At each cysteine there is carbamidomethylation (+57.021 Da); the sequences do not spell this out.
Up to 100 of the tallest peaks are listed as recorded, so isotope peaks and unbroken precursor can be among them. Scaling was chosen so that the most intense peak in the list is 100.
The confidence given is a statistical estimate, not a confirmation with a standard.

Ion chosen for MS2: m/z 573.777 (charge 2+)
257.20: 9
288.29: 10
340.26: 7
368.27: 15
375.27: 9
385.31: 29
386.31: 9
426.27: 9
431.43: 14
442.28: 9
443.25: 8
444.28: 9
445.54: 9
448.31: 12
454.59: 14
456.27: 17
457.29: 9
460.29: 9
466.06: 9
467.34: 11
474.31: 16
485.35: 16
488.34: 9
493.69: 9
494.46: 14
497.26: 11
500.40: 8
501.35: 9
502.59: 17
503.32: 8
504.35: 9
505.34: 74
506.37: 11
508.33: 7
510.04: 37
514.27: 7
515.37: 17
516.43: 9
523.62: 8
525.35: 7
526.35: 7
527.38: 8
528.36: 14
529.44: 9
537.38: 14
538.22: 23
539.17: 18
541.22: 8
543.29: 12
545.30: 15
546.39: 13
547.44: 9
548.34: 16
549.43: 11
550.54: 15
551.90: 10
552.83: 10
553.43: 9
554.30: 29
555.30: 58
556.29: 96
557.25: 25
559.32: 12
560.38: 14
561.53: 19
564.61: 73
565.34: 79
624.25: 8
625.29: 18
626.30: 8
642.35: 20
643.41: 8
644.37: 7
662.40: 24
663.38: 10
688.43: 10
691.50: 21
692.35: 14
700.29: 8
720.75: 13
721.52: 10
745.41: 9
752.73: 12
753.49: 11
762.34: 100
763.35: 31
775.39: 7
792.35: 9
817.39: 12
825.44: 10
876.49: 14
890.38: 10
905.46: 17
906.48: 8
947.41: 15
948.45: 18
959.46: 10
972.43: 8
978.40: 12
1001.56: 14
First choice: GAAGQWAGCLR (high)
Chemical formula: C48H75N17O14S
Calculated mass: 1145.5400 Da
Matched intensity: 31%
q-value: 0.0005
Source protein: Splicing factor 3B subunit 3 (CHLRE_08g372800v5, A0A2K3DHC5)
Identified fragments:
ion	m/z
y6	762.34
y4	505.34
precursor-H2O^2+	564.61
y9^2+	510.04
y6 13C	763.35
b5	385.31
b6-NH3	554.30
b7	642.35
b7-NH3	625.29
y8	947.41
y3	448.31
y4 13C	506.37
y7	890.38
y2	288.29
b4	257.20
b5 13C	386.31
b10	972.43
b7-NH3 13C	626.30
b7 13C	643.41
b7-H2O	624.25

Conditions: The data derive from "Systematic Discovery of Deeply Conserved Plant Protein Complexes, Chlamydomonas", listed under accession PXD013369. Taxonomy: Chlamydomonas reinhardtii. Recorded for this sample: run type: fraction series; material: whole cells; fraction: 50. The peptides result from digestion with trypsin. Method used for fragmentation: CID. Fragment m/z values are accurate only to about 0.5.